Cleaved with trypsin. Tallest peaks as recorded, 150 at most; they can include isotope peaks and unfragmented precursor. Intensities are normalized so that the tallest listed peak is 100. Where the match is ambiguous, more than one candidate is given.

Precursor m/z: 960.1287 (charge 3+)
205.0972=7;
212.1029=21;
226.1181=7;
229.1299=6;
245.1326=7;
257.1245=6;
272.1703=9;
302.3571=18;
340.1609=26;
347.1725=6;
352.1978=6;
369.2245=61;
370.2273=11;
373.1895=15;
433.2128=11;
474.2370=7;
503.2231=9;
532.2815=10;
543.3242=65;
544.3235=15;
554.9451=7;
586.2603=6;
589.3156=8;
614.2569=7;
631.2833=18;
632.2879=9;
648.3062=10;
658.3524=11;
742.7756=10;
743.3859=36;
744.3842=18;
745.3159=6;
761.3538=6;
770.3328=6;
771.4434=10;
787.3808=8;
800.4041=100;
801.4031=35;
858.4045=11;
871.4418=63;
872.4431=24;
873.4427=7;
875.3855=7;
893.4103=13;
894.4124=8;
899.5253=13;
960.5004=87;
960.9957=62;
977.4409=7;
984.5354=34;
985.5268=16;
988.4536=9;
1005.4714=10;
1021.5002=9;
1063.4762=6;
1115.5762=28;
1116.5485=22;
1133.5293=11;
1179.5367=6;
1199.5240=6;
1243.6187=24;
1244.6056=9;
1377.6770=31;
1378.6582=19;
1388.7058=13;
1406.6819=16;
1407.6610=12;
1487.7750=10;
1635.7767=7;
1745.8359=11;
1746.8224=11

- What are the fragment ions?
  272.1703 y2 +PR, 369.2245 y3 +P, 532.2815 y4 +Y, 589.3156 y5 +G, 743.3859 y7 +PG, 800.4041 y8 +G, 871.4418 y9 +A, 984.5354 y10 +L, 1115.5762 y11 +M, 1243.6187 y12 +Q, 1406.6819 y13 +Y, 1745.8359 y16 +PNQ, 245.1326 b2 +ML, 373.1895 b3 +Q, 474.2370 b4 +T, 787.3808 b7 +QNA, 858.4045 b8 +A, 1005.4714 b9 +F, 1133.5293 b10 +Q, 1635.7767 b14, 352.1978 y3-NH3, 1244.6056 y23-H2O++, 988.4536 b9-NH3, 212.1029 int. PN, 226.1181 int. QP, 257.1245 int. NAA, 340.1609 int. QPN, 347.1725 int. AFQ, 503.2231 int. PNQY, 631.2833 int. PNQYQ, 370.2273 y3 iso1, 632.2879 int. PNQYQ iso1, 744.3842 y7 iso1, 801.4031 y8 iso1, 872.4431 y9 iso1, 873.4427 y9 iso2

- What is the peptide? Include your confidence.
  MLQTQNAAFQPNQYQMLAGPGGYPPR 99%